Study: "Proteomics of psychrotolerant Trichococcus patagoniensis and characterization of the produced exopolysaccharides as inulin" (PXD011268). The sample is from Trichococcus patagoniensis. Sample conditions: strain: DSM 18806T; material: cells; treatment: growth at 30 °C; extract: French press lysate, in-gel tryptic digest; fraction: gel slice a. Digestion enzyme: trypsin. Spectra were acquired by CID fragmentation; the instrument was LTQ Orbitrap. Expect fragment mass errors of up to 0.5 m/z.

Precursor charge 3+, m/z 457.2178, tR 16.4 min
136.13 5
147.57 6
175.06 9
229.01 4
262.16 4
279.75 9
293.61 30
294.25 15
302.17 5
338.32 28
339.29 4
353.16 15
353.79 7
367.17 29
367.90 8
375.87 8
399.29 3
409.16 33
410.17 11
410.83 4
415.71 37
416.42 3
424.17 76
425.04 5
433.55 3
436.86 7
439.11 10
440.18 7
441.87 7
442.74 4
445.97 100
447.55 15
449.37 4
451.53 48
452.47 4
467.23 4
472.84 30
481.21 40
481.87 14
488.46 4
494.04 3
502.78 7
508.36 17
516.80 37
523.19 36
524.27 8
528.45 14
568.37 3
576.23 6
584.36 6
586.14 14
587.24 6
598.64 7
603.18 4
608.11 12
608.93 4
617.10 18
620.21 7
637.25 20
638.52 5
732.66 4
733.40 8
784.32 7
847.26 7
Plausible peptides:
1) HRYEFNNAYR: confident
Modified residues: none; Formula: C61H84N20O17; Precursor mass error: -0.6 ppm; Explained intensity: 53%; Protein's organism: Trichococcus patagoniensis
Fragment matches: y1 175.06; y2 338.32; y3 409.16; y4 523.19; y5 637.25; y6 784.32; y9^2 617.10; b2^2 147.57; b4 586.14; b4^2 293.61; b5 733.40; b5^2 367.17; b6 847.26; b6^2 424.17; b7^2 481.21; b8^2 516.80; y5-NH3 620.21; b3-H2O 439.11; precursor-H2O^3 451.53; Y immonium 136.13; y3+i 410.17; y4+i 524.27; b4+i 587.24